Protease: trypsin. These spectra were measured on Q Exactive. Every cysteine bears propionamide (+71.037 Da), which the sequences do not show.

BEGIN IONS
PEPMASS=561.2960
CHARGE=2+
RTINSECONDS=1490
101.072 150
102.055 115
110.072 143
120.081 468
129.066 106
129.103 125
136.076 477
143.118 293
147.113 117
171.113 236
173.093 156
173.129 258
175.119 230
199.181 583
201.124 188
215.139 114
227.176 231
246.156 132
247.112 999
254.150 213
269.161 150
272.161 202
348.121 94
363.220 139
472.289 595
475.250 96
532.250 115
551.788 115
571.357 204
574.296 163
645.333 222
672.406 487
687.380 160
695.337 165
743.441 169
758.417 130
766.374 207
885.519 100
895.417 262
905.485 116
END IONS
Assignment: LLEAGYDNVK (fairly high, 90%)
PTMs: none | Formula: C50H80N12O17 | Calculated mass: 1120.5764 Da | Mass error: +0.9 ppm | Intensity explained: 26% | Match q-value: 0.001 | Precursor neutral mass: 1120.577 Da
Annotation: {"147.11": "y1+ +K", "475.25": "y4+ +DNV", "695.34": "y6+ +GY", "766.37": "y7+ +A", "895.42": "y8+ +E", "227.18": "b2+ +LL", "129.10": "y1-H2O+", "199.18": "a2+", "102.06": "Imm-E", "136.08": "Imm-Y"}